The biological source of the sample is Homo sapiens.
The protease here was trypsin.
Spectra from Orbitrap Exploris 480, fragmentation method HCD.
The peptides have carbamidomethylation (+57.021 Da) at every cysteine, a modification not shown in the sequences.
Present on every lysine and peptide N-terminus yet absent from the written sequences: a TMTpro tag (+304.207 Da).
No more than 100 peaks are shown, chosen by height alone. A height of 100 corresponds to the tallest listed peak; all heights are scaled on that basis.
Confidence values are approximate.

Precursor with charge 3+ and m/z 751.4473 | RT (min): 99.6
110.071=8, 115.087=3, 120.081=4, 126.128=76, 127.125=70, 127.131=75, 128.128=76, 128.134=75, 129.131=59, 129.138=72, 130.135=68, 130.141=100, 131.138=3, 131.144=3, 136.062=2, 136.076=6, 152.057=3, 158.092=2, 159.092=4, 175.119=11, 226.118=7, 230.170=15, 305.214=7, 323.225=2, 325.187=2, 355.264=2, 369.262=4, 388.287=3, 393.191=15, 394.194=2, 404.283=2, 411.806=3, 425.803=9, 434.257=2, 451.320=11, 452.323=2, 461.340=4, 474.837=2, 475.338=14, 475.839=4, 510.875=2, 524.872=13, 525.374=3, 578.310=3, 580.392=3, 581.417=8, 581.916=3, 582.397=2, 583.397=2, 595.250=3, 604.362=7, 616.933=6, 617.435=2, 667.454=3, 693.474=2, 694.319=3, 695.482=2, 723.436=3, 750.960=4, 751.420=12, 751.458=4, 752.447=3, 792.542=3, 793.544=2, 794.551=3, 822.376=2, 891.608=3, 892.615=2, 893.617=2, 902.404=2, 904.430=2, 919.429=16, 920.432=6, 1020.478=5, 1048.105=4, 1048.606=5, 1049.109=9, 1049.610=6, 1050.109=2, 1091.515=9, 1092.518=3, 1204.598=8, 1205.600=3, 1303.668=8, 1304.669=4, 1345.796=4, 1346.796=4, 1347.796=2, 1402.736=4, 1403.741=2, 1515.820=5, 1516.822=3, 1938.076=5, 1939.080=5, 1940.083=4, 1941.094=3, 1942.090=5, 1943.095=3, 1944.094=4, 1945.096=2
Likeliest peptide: KLVVENVDVLTQMR (confidence 90%)
Error: -0.8 ppm; Explained intensity: 72%; From protein: Nck-associated protein 1 (NCKAP1, Q9Y2A7); Species: Homo sapiens; Order not fixed by the main ion series: E5-M13
Labelled peaks: 175.119: y1; 1204.598: y10; 1303.668: y11; 1402.736: y12; 1515.820: y13; 369.262: b1^2; 425.803: b2^2; 475.338: b3^2; 524.872: b4^2; 158.092: y1-17; 580.392: b5-18^2; 305.214: whole tag; 126.128: reporter ion; 127.125: reporter ion; 127.131: reporter ion; 128.128: reporter ion; 128.134: reporter ion; 129.131: reporter ion; 129.138: reporter ion; 130.135: reporter ion; 130.141: reporter ion; 131.138: reporter ion; 131.144: reporter ion; 475.839: b3^2 M+1; 525.374: b4^2 M+1; 1205.600: y10 M+1; 1304.669: y11 M+1; 1403.741: y12 M+1; 1516.822: y13 M+1